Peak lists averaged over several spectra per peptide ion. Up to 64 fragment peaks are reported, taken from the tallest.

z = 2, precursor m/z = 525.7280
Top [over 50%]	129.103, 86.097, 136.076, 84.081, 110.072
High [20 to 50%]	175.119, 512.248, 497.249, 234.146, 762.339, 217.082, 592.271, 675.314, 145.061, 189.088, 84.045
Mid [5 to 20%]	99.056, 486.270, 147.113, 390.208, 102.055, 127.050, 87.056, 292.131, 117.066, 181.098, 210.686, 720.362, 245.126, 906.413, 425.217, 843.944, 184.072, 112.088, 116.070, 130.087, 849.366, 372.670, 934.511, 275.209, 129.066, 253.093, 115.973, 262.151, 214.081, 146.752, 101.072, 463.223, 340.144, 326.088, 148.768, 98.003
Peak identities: 175.12 (y1 +R), 262.15 (y2 +S), 425.22 (y3 +Y), 512.25 (y4 +S), 675.31 (y5 +Y), 762.34 (y6 +S), 849.37 (y7 +S), 906.41 (y8 +G), 145.06 (b2 +GS), 245.13 (y2-NH3), 372.67 (y6-H2O++), 127.05 (b2-H2O), 184.07 (b3-H2O), 117.07 (a2), 112.09 (immonium R-NH3), 136.08 (immonium Y)
Putative peptide: GSGSSYSYSR
Probability correct: 99%
Next best: none
Matched intensity: 31%; Backbone bonds with an ion: 8 of 9; From protein: Hornerin (HRNR, Q86YZ3); Location: 326-335; Protein's organism: Homo sapiens; Order not fixed by the main ion series: G1-S2

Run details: Source organism: Homo sapiens. Fragmentation | HCD.